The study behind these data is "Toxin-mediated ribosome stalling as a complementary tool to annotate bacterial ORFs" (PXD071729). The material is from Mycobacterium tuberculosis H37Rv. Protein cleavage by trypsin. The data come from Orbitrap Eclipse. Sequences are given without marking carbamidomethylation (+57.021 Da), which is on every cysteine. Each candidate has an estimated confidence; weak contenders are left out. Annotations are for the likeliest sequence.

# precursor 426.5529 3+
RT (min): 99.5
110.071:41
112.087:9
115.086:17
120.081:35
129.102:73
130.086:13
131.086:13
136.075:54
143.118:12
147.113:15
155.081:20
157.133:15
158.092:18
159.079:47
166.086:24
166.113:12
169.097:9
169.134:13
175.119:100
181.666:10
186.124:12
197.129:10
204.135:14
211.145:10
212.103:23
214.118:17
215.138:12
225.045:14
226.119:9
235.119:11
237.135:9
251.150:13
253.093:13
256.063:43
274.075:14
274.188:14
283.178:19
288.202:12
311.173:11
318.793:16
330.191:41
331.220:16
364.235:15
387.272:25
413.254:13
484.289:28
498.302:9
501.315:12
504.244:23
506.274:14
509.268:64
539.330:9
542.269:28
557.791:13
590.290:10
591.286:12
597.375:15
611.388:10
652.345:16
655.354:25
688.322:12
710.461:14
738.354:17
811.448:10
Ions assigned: y1 (175.12); y2 (331.22); y2++ (166.11); y10++ (509.27); y11++ (557.79); y1-NH3 (158.09); y6-NH3 (688.32); int PGG (212.10); int GGV (214.12); int PGGV (311.17); imm R-NH3 (112.09); imm Y (136.08)
Shortlist:
1. YPGGVVMAGDRR [90%]
Mods: none | Elemental formula: C54H88N18O16S | Explained intensity: 27% | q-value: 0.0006 | Protein's organism: Mycobacterium tuberculosis | Measured neutral mass: 1276.637 Da